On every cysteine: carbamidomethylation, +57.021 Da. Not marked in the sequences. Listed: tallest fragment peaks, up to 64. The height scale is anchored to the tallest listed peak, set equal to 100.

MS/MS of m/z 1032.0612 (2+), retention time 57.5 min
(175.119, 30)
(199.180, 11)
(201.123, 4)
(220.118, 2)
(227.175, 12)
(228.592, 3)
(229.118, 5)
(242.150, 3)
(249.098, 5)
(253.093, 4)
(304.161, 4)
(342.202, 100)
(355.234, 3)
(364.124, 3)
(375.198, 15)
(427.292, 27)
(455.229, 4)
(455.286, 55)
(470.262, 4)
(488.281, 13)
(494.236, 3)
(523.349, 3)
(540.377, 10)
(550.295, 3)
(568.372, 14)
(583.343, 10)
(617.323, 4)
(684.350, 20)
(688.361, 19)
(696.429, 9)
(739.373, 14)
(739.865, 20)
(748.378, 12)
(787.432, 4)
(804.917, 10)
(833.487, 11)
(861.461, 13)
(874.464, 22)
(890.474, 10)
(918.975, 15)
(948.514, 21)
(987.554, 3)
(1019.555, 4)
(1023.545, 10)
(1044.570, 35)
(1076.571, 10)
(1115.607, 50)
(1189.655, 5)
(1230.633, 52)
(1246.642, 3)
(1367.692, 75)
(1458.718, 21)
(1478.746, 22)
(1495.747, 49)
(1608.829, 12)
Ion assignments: y_1 at 175.119; y_2 at 304.161; y_3 at 375.198; y_4 at 488.281; y_5 at 617.323; y_6 at 688.361; y_7 at 787.432; y_8 at 874.464; y_9 at 987.554; y_10 at 1044.570; y_11 at 1115.607; y_12 at 1230.633; y_13 at 1367.692; y_13 2+ at 684.350; y_14 at 1495.747; y_14 2+ at 748.378; y_15 at 1608.829; y_15 2+ at 804.917; y_16 2+ at 861.461; y_17 2+ at 918.975; b_2 at 227.175; b_3 at 342.202; b_4 at 455.286; b_5 at 568.372; b_6 at 696.429; b_7 at 833.487; b_8 at 948.514; b_9 at 1019.555; b_10 at 1076.571; b_11 at 1189.655; y_14-H2O 2+ at 739.373; y_14-NH3 2+ at 739.865; a_2 at 199.180; a_4 at 427.292; a_5 at 540.377; prec-NH3 2+ at 1023.545; internal LS at 201.123; internal LD at 229.118; internal IQ at 242.150; internal HD at 253.093; internal LIQ at 355.234; internal DLIQ at 470.262; internal IQHD at 494.236
Match: ILDLIQHDAGLSVAEIAER
Match probability: 99%
PTMs: none; Formula: C90H151N25O30; Calculated monoisotopic mass: 2062.1059 Da; Matched intensity: 90%; Backbone bonds with an ion: 17 of 18; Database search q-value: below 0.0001; Source protein: Lrp-family transcriptional regulator (CCNA_03281, A0A0H3CCW8); Position in protein: 12-30; Protein's organism: Caulobacter vibrioides; Precursor neutral mass: 2062.108 Da; Order not fixed by the main ion series: none

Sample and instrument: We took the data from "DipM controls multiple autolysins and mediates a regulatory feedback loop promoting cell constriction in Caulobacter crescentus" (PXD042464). The sample was sourced from Caulobacter vibrioides. The sample: strain: NA1000 derivative; material: cells; extract: anti-FLAG co-immunoprecipitation after formaldehyde crosslinking. Enzyme: trypsin. Which instrument and fragmentation? Q Exactive Plus and HCD.